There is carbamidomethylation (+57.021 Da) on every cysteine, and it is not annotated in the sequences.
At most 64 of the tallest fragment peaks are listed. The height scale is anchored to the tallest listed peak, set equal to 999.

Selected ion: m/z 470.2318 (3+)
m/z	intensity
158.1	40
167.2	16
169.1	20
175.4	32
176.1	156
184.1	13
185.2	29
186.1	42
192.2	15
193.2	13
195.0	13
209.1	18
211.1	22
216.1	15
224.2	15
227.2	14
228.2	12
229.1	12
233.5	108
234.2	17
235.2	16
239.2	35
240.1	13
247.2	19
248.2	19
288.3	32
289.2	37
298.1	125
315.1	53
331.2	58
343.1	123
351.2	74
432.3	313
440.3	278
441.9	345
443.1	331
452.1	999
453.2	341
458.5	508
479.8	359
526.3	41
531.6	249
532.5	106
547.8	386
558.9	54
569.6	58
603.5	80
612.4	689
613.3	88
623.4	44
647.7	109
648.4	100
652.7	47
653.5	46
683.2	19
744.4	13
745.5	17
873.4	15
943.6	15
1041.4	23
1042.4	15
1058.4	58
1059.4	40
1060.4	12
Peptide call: NAEK(+8)YAEEDR(+10)R(+10)
Confidence: confident, 99%
Other possibilities: none found
Modifications: a heavy SILAC label on K4, a heavy SILAC label on R10 and a heavy SILAC label on R11
Precursor error: -0.1 ppm
Explained intensity: 40%
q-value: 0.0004
Taxon: Homo sapiens
Peak identities:
158.1	40	none
167.2	16	none
169.1	20	none
175.4	32	none
176.1	156	y2++
184.1	13	none
185.2	29	y1
186.1	42	b2
192.2	15	none
193.2	13	none
195.0	13	none
209.1	18	none
211.1	22	none
216.1	15	none
224.2	15	none
227.2	14	none
228.2	12	none
229.1	12	none
233.5	108	y3++
234.2	17	none
235.2	16	none
239.2	35	none
240.1	13	none
247.2	19	none
248.2	19	none
288.3	32	none
289.2	37	none
298.1	125	b3-NH3 or y4++
315.1	53	b3
331.2	58	none
343.1	123	b6++
351.2	74	y2
432.3	313	y10+++
440.3	278	none
441.9	345	none
443.1	331	none
452.1	999	none
453.2	341	none
458.5	508	none
479.8	359	y7++
526.3	41	none
531.6	249	none
532.5	106	none
547.8	386	y8++
558.9	54	none
569.6	58	none
603.5	80	y9-H2O++
612.4	689	y9++
613.3	88	none
623.4	44	none
647.7	109	y10++
648.4	100	none
652.7	47	none
653.5	46	none
683.2	19	none
744.4	13	none
745.5	17	none
873.4	15	none
943.6	15	none
1041.4	23	b9-NH3
1042.4	15	b9-NH3 isotope
1058.4	58	b9
1059.4	40	b9 isotope
1060.4	12	none

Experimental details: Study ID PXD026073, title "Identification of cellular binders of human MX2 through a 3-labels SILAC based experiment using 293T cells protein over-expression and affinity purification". The material is from Homo sapiens. The study searches for cellular proteins that bind the interferon-induced antiviral protein MX2 in human 293T cells. Tagged MX2, MX1, the MX2 R11-13A mutant, GFP or GFP fused to the MX2 amino-terminal domain, or empty vector were over-expressed in cells labelled by 3-plex SILAC, affinity purified, pooled and compared by binding protein ratios. The sample: strain: 293T; material: cell lysate; extract: streptavidin affinity purification. Proteins were subjected to digestion with trypsin. Instrument | LTQ Orbitrap Velos. Expect fragment mass errors of up to 0.5 m/z.